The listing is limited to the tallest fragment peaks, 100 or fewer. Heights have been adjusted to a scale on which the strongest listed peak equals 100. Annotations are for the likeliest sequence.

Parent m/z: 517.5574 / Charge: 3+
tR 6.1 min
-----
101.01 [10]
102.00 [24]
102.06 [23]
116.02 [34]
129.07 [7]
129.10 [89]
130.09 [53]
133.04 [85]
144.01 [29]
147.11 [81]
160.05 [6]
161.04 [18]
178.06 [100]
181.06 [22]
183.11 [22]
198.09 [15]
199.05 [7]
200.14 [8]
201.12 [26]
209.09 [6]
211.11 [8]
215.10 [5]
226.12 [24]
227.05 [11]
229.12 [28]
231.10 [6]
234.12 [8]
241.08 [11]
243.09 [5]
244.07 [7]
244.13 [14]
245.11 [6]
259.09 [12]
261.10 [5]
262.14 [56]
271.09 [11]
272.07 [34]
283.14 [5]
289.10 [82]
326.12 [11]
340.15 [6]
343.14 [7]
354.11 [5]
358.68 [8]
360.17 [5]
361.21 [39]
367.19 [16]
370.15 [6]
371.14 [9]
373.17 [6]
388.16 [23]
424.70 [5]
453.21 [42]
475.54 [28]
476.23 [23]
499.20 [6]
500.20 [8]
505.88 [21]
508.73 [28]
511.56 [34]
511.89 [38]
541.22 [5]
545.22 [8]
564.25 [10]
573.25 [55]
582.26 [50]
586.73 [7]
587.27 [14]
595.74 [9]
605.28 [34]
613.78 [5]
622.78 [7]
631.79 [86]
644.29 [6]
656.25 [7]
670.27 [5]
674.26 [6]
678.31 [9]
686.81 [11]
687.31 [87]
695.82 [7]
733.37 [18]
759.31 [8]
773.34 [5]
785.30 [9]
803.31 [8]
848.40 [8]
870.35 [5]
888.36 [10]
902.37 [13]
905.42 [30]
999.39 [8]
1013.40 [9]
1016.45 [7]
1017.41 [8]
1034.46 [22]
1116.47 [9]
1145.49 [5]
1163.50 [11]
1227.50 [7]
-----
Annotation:
* 129.10 = y1-H2O
* 687.31 = y12-NH3^2
* 631.79 = y11^2
* 133.04 = a1
* 289.10 = b2
* 147.11 = y1
* 262.14 = y2
* 573.25 = y10-H2O^2
* 130.09 = y1-NH3
* 582.26 = y10^2
* 453.21 = y8^2
* 361.21 = y3
* 511.89 = p-NH3^3
* 605.28 = y5
* 272.07 = b2-NH3
* 511.56 = p-H2O^3
* 905.42 = y8
* 508.73 = y9-H2O^2
* 229.12 = int. VE
* 201.12 = int. VE-CO
* 102.06 = imm(E)
* 388.16 = b3
* 476.23 = y4
* 1034.46 = y9
* 733.37 = y6
* 367.19 = y6^2
* 244.13 = y2-H2O
* 587.27 = y5-H2O
* 259.09 = int. EE
* 1163.50 = y10
* 271.09 = b2-H2O
* 686.81 = y12-H2O^2
* 241.08 = int. EE-H2O
* 595.74 = b10^2
* 371.14 = b3-NH3
* 358.68 = y6-NH3^2
* 848.40 = y7
* 211.11 = int. VE-H2O
* 622.78 = y11-H2O^2
* 1016.45 = y9-H2O
* 695.82 = y12^2
* 586.73 = b10-H2O^2
* 245.11 = y2-NH3
* 231.10 = int. EE-CO
* 499.20 = b4-H2O
* 370.15 = b3-H2O
* 373.17 = int. DKE
* 424.70 = y7^2
* 215.10 = int. DV
* 261.10 = a2
* 360.17 = a3
* 1145.49 = y10-H2O
Peptide matches: {"C(+57.02)QVEEGDKEDVDK": "fairly confident, 90%"}
Mass error: -4.0 ppm | Explained intensity: 69% | Backbone bonds with an ion: 12 of 12 | Organism: Homo sapiens | Precursor neutral mass: 1549.650 Da

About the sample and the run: This sample is of Homo sapiens origin. Sample details: method: Q Exactive, LC-MS/MS. Note that fragmentation was by HCD.